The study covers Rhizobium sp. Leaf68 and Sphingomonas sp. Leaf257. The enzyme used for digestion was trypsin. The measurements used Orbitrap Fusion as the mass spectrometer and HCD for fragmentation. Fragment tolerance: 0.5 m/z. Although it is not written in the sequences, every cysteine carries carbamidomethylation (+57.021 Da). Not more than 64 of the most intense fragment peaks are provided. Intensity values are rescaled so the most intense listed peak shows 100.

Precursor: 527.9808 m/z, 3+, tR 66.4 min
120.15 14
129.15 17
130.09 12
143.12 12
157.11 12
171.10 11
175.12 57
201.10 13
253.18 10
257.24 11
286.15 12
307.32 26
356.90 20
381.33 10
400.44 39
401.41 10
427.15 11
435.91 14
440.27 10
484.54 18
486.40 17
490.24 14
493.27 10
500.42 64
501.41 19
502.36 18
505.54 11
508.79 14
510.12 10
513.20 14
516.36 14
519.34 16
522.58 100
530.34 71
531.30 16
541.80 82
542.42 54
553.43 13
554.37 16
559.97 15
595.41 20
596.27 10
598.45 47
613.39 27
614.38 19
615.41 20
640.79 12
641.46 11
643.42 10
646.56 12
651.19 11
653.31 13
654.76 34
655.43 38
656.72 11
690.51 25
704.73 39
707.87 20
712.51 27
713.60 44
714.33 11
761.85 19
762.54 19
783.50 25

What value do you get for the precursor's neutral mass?
1580.921 Da, obtained as 3 × (m/z − 1.00728).

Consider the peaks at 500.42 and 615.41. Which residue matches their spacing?
That is a gap of 114.99, so it matches aspartate (D) (residue mass 115.03).

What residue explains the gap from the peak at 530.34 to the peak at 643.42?
The match is leucine or isoleucine (L/I): gap 113.08, residue mass 113.08.

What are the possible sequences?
{"RLMELRAPDIIVR": "99%"}

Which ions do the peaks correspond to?
a1 129.15, y1-H2O 157.11, y1 175.12, b2-NH3 253.18, y2-NH3 257.24, y6²⁺ 356.90, b6²⁺ 400.44, b7²⁺ 435.91, b8²⁺ 484.54, y4 500.42, y4 13C 501.41, b4 530.34, b4 13C 531.30, b9²⁺ 541.80, b10²⁺ 598.45, y5 615.41, b5 643.42, b11²⁺ 654.76, b12²⁺ 704.73, y6 712.51, y12²⁺ 713.60, y7 783.50

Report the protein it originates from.
DNA-directed RNA polymerase subunit beta' (rpoC, A0A147I2Q2, Sphingomonas sanguinis), residues 282 to 294 (not unique: other genes encoding it, 1).

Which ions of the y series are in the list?
y1, y4, y5, y6, y7 and y12.

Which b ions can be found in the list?
b4, b5, b6, b7, b8, b9, b10, b11 and b12.

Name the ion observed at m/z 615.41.
m/z 615.41 corresponds to y5, i.e. the last 5 residues (DIIVR), charge 1+.